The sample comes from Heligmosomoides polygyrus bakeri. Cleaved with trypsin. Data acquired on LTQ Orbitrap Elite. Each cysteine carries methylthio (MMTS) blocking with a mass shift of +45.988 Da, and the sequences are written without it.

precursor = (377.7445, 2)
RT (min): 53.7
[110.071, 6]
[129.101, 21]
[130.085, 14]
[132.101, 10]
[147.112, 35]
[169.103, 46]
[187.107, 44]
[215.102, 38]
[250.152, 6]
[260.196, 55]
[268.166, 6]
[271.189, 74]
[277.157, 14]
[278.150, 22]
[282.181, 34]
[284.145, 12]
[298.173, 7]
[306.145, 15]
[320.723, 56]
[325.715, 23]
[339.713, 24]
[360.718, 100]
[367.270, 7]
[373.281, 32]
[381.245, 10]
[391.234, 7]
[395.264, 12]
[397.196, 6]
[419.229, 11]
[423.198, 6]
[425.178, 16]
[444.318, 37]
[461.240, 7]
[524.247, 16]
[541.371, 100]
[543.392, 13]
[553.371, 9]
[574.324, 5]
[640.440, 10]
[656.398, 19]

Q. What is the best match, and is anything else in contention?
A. NPVAIIK
Chance of being right: 99%

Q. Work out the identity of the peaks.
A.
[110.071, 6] none
[129.101, 21] y1-18
[130.085, 14] y1-17
[132.101, 10] none
[147.112, 35] y1
[169.103, 46] none
[187.107, 44] none
[215.102, 38] none
[250.152, 6] none
[260.196, 55] y2
[268.166, 6] internal PVA
[271.189, 74] none
[277.157, 14] none
[278.150, 22] none
[282.181, 34] none
[284.145, 12] none
[298.173, 7] none
[306.145, 15] none
[320.723, 56] y6^2
[325.715, 23] none
[339.713, 24] none
[360.718, 100] none
[367.270, 7] none
[373.281, 32] y3
[381.245, 10] none
[391.234, 7] none
[395.264, 12] none
[397.196, 6] none
[419.229, 11] none
[423.198, 6] none
[425.178, 16] none
[444.318, 37] y4
[461.240, 7] none
[524.247, 16] none
[541.371, 100] none
[543.392, 13] y5
[553.371, 9] none
[574.324, 5] none
[640.440, 10] y6
[656.398, 19] none